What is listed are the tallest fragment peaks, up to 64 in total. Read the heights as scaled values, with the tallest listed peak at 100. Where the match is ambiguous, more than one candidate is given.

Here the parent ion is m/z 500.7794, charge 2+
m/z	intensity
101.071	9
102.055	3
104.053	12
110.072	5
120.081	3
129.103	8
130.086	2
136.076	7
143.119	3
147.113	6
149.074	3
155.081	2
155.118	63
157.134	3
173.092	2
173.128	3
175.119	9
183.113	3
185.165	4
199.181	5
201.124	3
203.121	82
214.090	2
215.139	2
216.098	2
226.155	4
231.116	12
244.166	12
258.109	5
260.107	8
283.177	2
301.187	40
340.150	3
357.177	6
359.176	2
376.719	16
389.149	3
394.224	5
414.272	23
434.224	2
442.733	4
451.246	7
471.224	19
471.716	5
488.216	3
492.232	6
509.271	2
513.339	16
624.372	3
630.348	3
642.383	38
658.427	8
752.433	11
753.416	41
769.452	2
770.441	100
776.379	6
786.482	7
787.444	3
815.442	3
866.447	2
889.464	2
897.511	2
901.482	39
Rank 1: VMQEVLGPK
Conf.: confident, 99%
Mods: none; Error: +1.9 ppm; Share of listed intensity explained: 72%; Protein's organism: Vibrio cholerae; Observed mass: 999.544 Da
Annotation:
m/z 101.071: Imm-Q
m/z 102.055: Imm-E
m/z 104.053: Imm-M
m/z 129.103: y1-H2O
m/z 130.086: y1-NH3
m/z 147.113: y1
m/z 155.081: int(GP)
m/z 203.121: a2
m/z 226.155: y2-H2O
m/z 231.116: b2
m/z 244.166: y2
m/z 258.109: int(QE)
m/z 260.107: int(MQ)
m/z 283.177: y3-H2O
m/z 301.187: y3
m/z 357.177: int(QEV)
m/z 359.176: b3
m/z 376.719: y7-H2O++
m/z 389.149: int(MQE)
m/z 414.272: y4
m/z 442.733: y8-NH3++
m/z 451.246: y8++
m/z 488.216: b4
m/z 513.339: y5
m/z 624.372: y6-H2O
m/z 642.383: y6
m/z 752.433: y7-H2O
m/z 753.416: y7-NH3
m/z 770.441: y7
m/z 901.482: y8

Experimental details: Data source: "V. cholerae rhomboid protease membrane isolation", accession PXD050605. The sample was taken from Vibrio cholerae O1 biovar El Tor str. N16961. The sample: strain: N16961; material: membrane fraction; fraction: gel band 10. Digest: trypsin. Spectra were acquired on Orbitrap Fusion Lumos.